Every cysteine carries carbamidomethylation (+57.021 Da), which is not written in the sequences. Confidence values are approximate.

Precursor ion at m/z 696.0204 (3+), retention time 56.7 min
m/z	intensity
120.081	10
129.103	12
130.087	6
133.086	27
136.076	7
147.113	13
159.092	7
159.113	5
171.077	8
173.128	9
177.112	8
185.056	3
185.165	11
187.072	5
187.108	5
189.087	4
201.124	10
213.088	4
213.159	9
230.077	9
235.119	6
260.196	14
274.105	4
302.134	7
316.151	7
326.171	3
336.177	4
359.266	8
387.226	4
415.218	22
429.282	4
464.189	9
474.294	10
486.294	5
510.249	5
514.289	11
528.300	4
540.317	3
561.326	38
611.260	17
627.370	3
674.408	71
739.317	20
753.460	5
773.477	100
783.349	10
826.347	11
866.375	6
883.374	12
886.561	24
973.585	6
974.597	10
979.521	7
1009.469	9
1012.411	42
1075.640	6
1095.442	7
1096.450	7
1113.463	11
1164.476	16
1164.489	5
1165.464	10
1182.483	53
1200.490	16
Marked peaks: 120.081 -> immonium F; 129.103 -> y(1)-18; 130.087 -> y(1)-17; 147.113 -> y(1); 171.077 -> TS-18 internal; 173.128 -> SI-28 internal; 185.165 -> IV-28 internal; 187.072 -> GE internal; 189.087 -> TS internal; 201.124 -> SI internal; 213.159 -> IV internal; 230.077 -> b(2); 235.119 -> PH internal; 260.196 -> y(2); 274.105 -> SGE internal; 302.134 -> SDV internal; 316.151 -> ISD internal; 359.266 -> y(3); 415.218 -> VISD internal; 464.189 -> b(4); 474.294 -> y(4); 510.249 -> PHFQ internal; 561.326 -> y(5); 611.260 -> b(5); 674.408 -> y(6); 739.317 -> b(6); 773.477 -> y(7); 826.347 -> b(7); 883.374 -> b(8); 886.561 -> y(8); 973.585 -> y(9); 1012.411 -> b(9); 1095.442 -> b(10)-18; 1096.450 -> b(10)-18+i; 1113.463 -> b(10); 1182.483 -> b(11)-18; 1200.490 -> b(11)
Candidate sequences: {"DNPHFQSGETSIVISDVLK": "99%"}
Backbone bonds with an ion: 16 of 18
Protein match: Tight junction protein 1 (TJP1, Q07157)
Residues: 43-61
Protein's organism: Homo sapiens
Precursor neutral mass: 2085.039 Da

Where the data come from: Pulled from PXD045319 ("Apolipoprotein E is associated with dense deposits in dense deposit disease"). Sampled organism(s): Homo sapiens. Recorded for this sample: material: laser-microdissected glomeruli (FFPE kidney biopsy). Protein cleavage by trypsin.